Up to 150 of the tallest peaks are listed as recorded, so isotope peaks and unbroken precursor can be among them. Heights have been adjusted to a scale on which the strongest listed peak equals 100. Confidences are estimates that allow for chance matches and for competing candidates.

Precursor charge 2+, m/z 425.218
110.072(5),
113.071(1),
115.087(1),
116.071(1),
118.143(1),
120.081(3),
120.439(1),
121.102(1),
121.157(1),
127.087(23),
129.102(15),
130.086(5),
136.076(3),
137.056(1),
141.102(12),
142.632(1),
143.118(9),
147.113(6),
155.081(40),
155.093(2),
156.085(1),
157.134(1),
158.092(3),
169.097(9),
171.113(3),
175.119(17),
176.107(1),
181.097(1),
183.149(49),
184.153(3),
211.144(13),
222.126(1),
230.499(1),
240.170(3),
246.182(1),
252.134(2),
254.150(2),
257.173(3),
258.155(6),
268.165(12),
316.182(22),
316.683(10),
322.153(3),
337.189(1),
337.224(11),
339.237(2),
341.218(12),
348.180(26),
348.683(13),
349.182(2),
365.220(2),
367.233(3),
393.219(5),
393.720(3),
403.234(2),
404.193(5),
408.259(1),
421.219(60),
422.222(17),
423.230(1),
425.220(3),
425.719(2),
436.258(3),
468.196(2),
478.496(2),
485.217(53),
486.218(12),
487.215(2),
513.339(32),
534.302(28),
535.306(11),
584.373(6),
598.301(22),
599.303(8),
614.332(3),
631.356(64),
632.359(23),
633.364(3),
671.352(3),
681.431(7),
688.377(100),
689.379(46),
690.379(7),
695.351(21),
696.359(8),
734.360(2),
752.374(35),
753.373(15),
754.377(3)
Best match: PGPIYM[Oxidation]R (almost certain)
Modifications: oxidation on M6
Molecular formula: C38H60N10O10S
Bond coverage: 6 of 6
Species: Homo sapiens
Order taken from the database: none
Ions assigned: 127.09 [a2] | 136.08 [imm. Y] | 155.08 [b2] | 156.09 [b2 isotope] | 158.09 [y1-NH3] | 175.12 [y1] | 252.13 [b3] | 258.16 [y2-CH4SO] | 268.17 [int. GPI] | 316.18 [y5-CH4SO++] | 316.68 [y5-CH4SO++ isotope] | 322.15 [y2] | 337.22 [a4] | 348.18 [y5++] | 348.68 [y5++ isotope] | 349.18 [y5++ 2nd isotope] | 365.22 [b4] | 393.22 [parent-CH4SO++] | 393.72 [parent-CH4SO++ isotope] | 421.22 [y3-CH4SO] | 422.22 [y3-CH4SO isotope] | 425.22 [parent++] | 425.72 [parent++ isotope] | 468.20 [y3-NH3] | 485.22 [y3] | 486.22 [y3 isotope] | 534.30 [y4-CH4SO] | 535.31 [y4-CH4SO isotope] | 598.30 [y4] | 599.30 [y4 isotope] | 631.36 [y5-CH4SO] | 632.36 [y5-CH4SO isotope] | 633.36 [y5-CH4SO 2nd isotope] | 688.38 [y6-CH4SO] | 689.38 [y6-CH4SO isotope] | 690.38 [y6-CH4SO 2nd isotope] | 695.35 [y5] | 696.36 [y5 isotope] | 752.37 [y6] | 753.37 [y6 isotope] | 754.38 [y6 2nd isotope]

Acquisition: Sample species: Homo sapiens. The spectra were recorded with HCD fragmentation.